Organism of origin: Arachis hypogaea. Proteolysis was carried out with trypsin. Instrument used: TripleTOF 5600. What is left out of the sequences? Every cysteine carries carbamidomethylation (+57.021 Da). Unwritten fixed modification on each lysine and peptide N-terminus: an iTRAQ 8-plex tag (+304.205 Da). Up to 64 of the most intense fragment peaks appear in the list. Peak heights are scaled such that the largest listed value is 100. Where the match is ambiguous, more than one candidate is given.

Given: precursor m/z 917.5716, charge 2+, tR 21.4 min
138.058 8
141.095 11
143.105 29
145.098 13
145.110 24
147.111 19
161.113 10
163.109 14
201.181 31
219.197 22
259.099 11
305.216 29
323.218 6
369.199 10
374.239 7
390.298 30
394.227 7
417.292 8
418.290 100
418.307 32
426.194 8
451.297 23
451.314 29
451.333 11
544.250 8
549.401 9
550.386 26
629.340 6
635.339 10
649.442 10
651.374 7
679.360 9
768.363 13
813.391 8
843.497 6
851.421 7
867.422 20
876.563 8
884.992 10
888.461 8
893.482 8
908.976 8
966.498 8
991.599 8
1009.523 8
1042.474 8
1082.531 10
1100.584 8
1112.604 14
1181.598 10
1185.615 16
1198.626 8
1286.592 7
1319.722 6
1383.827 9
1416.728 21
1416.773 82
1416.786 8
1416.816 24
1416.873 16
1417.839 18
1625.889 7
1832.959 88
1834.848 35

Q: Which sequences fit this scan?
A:
1. IPVNDDNLVVK - 99%

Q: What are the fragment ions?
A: 418.290 is b1; 390.298 is a1; 451.314 is y1; 550.386 is y2; 1185.615 is b8; 649.442 is y3; 991.599 is y6; 426.194 is internal PVND; 876.563 is y5; 1416.786 is y10; 651.374 is y9-H2O^2+; 843.497 is b5; 1319.722 is y9

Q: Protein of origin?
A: Alpha-mannosidase (Ahy_A01g003960, A0A445EUB7), residues 530 to 540 (other genes whose proteins hold it: 1).

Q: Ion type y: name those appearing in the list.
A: y1, y2, y3, y5, y6, y9 and y10.